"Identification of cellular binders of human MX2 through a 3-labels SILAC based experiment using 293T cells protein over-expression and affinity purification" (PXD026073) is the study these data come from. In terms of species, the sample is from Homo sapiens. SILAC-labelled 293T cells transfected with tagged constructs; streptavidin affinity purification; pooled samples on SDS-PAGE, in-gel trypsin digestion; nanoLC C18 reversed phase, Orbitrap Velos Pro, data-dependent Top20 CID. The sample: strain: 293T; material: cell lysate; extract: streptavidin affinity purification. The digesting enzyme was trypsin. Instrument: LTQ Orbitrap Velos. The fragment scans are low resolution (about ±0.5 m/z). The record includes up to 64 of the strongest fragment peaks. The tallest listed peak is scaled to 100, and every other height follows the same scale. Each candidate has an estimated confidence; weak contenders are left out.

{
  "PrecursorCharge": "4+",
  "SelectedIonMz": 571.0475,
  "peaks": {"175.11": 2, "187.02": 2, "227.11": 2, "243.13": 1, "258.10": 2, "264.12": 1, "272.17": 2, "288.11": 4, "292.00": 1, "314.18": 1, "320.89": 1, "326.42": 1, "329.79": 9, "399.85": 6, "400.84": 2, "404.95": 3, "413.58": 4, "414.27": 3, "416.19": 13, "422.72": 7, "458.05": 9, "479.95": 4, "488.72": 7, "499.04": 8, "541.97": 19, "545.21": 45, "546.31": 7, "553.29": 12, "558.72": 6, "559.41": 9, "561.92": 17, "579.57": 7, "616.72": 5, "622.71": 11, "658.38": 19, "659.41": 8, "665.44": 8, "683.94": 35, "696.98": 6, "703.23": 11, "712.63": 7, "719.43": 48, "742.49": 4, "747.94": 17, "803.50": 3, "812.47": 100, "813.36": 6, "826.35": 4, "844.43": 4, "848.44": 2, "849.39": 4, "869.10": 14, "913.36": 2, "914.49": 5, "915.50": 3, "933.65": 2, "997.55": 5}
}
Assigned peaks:
175.11	y1
658.38	y5
329.79	y5^2
683.94	y11^2
187.02	b2
914.49	b8
458.05	b8^2
812.47	b14^2
414.27	y3-17
659.41	y5 iso1
915.50	b8 iso1
Candidate sequences:
* N[+0.9840]APELDC[+57.0215]LIRLQAQNIQQR, weak, 50%
* NAPELDC[+57.0215]LIRLQAQ[+0.9840]NIQQR, very weak, 10%
Same sequence; the site is what is uncertain.